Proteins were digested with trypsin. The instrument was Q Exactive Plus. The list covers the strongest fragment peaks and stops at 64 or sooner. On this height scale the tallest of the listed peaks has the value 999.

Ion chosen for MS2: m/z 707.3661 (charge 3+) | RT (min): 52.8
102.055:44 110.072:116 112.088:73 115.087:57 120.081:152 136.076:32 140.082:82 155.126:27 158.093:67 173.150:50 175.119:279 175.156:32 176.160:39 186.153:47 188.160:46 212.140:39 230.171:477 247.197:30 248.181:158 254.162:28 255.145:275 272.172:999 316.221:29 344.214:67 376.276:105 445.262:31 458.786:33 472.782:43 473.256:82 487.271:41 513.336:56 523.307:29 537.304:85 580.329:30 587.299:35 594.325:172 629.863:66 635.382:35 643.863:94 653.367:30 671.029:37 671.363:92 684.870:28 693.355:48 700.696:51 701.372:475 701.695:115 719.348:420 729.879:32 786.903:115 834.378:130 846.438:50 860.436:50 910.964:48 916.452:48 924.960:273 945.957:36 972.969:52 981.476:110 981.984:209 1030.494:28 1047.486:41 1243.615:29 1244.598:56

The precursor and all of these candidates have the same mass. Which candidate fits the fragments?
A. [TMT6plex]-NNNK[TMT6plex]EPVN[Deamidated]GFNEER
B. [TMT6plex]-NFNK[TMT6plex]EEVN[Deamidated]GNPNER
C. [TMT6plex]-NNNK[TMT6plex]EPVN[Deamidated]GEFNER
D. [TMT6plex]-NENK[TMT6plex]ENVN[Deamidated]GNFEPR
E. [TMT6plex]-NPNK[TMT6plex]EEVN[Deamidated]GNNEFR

D, which is [TMT6plex]-NENK[TMT6plex]ENVN[Deamidated]GNFEPR.

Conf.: 99%
Fragment assignments:
| m/z | ion |
|---|---|
| 102.055 | imm. E |
| 112.088 | imm. R-NH3 |
| 120.081 | imm. F |
| 158.093 | y1-NH3 |
| 175.119 | y1 |
| 230.171 | cleaved tag |
| 254.162 | y2-H2O |
| 255.145 | y2-NH3 |
| 272.172 | y2 |
| 316.221 | a1 |
| 344.214 | b1 |
| 445.262 | a2 |
| 472.782 | b4²⁺ |
| 473.256 | b2 |
| 537.304 | b5²⁺ |
| 587.299 | b3 |
| 594.325 | b6²⁺ |
| 643.863 | b7²⁺ |
| 701.372 | b8²⁺ |
| 701.695 | p-NH3³⁺ |
| 719.348 | y6 |
| 729.879 | b9²⁺ |
| 786.903 | b10²⁺ |
| 834.378 | y7 |
| 860.436 | b11²⁺ |
| 916.452 | b12-NH3²⁺ |
| 924.960 | b12²⁺ |
| 1047.486 | y9 |